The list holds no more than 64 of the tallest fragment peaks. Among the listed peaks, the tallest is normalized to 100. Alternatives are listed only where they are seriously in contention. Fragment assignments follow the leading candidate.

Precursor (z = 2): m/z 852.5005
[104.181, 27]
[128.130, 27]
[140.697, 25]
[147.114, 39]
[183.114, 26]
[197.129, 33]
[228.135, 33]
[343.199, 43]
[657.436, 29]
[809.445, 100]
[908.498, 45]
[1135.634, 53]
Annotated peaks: 147.114: y1+; 809.445: y7+; 1135.634: y10+; 343.199: b4+; 197.129: b2-H2O+; 228.135: internal IN
Rank 1: LTAGLINIVSFDLLSK
Estimated confidence: 0.90
PTMs: none
Theoretical neutral mass: 1702.9869 Da
Precursor mass error: -0.3 ppm
Bonds covered: 4 of 15
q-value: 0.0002
Species: Homo sapiens
Observed mass: 1702.986 Da
Order taken from the database: L1-G4, N7-V9, S10-S15

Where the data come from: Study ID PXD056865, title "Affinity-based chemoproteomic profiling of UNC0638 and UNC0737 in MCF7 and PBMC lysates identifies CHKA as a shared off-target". Sample origin: Homo sapiens. Affinity-based chemoproteomics was used to find protein targets of the G9a/GLP inhibitor UNC0638 and its inactive control UNC0737. A biotinylated UNC0638 analogue on streptavidin beads enriched binders from MCF7 or PBMC lysates pre-incubated with DMSO, UNC0638 or UNC0737 as competitors. Conditions of this sample: strain: MCF7; material: whole cell lysate; extract: affinity pull-down on immobilised UNC0965 (biotinylated UNC0638). Protease for the digest: trypsin. The spectra were recorded on Q Exactive. Fragment m/z values are singly charged equivalents where a charge could be assigned, and as recorded otherwise.